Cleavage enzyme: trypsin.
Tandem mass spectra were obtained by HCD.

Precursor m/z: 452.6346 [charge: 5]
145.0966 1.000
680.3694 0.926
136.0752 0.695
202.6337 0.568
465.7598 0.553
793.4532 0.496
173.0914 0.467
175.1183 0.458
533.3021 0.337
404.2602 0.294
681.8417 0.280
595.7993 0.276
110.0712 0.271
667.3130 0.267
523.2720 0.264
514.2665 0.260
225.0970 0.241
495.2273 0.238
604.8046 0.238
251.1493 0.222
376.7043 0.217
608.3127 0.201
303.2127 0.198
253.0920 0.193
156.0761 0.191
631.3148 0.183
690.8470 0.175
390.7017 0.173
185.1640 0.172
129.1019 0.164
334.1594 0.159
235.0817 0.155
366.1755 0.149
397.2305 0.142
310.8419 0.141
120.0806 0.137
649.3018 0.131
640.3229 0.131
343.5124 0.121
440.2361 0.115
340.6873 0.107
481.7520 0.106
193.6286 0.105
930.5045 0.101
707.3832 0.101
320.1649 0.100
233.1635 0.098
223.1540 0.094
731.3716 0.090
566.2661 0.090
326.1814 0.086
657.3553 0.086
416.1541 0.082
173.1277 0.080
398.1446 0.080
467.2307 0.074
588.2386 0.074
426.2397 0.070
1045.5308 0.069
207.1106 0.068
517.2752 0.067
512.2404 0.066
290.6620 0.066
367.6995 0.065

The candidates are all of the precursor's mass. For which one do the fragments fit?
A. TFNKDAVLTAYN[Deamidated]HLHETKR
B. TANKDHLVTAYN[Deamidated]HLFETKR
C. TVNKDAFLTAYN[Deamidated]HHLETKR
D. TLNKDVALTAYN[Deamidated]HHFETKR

B, namely TANKDHLVTAYN[Deamidated]HLFETKR. How many b and y ions match? 5 for A, 22 for B, 5 for C and 7 for D.

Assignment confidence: very strong, 99%
Labelled peaks:
110.0712 → immonium H
120.0806 → immonium F
136.0752 → immonium Y
145.0966 → a2
173.0914 → b2
175.1183 → y1
193.6286 → y3-H2O^2
202.6337 → y3^2
223.1540 → int. HL-CO
225.0970 → int. DH-CO
251.1493 → int. HL
253.0920 → int. DH
303.2127 → y2
310.8419 → y7^3
334.1594 → b6^2
340.6873 → y5^2
366.1755 → int. DHL
390.7017 → b7^2
397.2305 → y6^2
404.2602 → y3
416.1541 → int. YN[Deamidated]H
440.2361 → b8^2
465.7598 → y7^2
481.7520 → b9-H2O^2
495.2273 → int. NKDH
512.2404 → b5-H2O
514.2665 → y8-H2O^2
517.2752 → b10-H2O^2
523.2720 → y8^2
533.3021 → y4
595.7993 → y9-H2O^2
604.8046 → y9^2
631.3148 → y10-H2O^2
640.3229 → y10^2
649.3018 → b6-H2O
667.3130 → b6
680.3694 → y5
681.8417 → y11-H2O^2
690.8470 → y11^2
731.3716 → y12-H2O^2
793.4532 → y6
930.5045 → y7
1045.5308 → y8